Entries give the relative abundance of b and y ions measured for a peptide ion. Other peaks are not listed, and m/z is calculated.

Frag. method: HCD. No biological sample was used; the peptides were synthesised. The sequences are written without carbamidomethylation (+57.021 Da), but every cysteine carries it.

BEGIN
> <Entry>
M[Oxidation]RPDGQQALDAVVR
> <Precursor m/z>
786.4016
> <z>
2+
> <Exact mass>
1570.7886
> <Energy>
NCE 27
175.119, 50 y1
304.144, 11 b2
444.293, 100 y4
516.224, 87 b4
600.277, 12 b11(2+)
634.833, 18 y12(2+)
1056.580, 86 y10
1128.510, 74 b10
1268.659, 31 y12
1397.684, 22 b13
END

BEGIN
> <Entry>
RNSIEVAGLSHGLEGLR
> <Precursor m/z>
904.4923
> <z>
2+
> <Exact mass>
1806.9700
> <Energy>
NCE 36
175.119, 100 y1
345.224, 86 y3
358.183, 15 b3
600.310, 52 b5
611.320, 76 b12(2+)
644.373, 23 y6
667.862, 10 b13(2+)
699.378, 17 b6
732.384, 29 b14(2+)
760.894, 41 b15(2+)
770.416, 9 b7
781.432, 17 y7
827.437, 16 b8
868.464, 27 y8
940.521, 25 b9
1027.553, 39 b10
1038.569, 38 y10
1109.606, 46 y11
1164.612, 16 b11
1208.675, 56 y12
1337.717, 30 y13
1450.801, 15 y14
1463.760, 22 b14
1520.782, 9 b15
1537.833, 23 y15
1651.876, 37 y16
END

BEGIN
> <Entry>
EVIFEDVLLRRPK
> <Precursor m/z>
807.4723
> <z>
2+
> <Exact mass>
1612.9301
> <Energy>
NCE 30
229.118, 30 b2
244.166, 17 y2
342.202, 12 b3
400.267, 13 y3
441.306, 100 y7(2+)
498.819, 22 y8(2+)
636.875, 11 y10(2+)
685.893, 48 b11(2+)
734.420, 23 b12(2+)
742.951, 25 y12(2+)
END